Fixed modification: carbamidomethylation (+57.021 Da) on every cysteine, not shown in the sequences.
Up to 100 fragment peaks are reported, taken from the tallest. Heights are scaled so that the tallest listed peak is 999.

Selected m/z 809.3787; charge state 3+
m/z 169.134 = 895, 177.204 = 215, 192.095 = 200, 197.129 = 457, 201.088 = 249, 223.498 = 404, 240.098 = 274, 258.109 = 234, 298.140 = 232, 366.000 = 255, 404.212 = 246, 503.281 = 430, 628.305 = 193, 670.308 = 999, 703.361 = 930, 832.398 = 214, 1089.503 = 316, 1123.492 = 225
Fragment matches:
  404.212 y3
  503.281 y4
  703.361 y6
  832.398 y7
  1089.503 y9
  670.308 b6
  1123.492 b11-H2O
  169.134 PV-CO internal
  197.129 PV internal
  201.088 EA internal
  240.098 EQ-H2O internal
  258.109 EQ internal
  298.140 PEA internal
Suggested sequence: KDEPEAPSAESPVEQEAEVQEK
Estimated confidence: probable
Other candidates: none in contention
Modified residues: none | Molecular formula: C101H160N26O43 | Theoretical neutral mass: 2425.1133 Da | Mass error: +0.4 ppm | Matched intensity: 82% | Backbone bonds with an ion: 6 of 21 | Neutral mass: 2425.114 Da | Stretches of unproven order: K1-A6, P7-V13, E14-Q15, A17-E18, Q20-K22

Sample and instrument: Organism(s): Sordaria macrospora. Sample details: material: mycelium, biotin affinity-enriched proteins; medium: Biomalt maize medium. Proteins were proteolysed with trypsin. What were the spectra measured on? Q Exactive HF. Note that fragments of known charge are reported as if singly charged.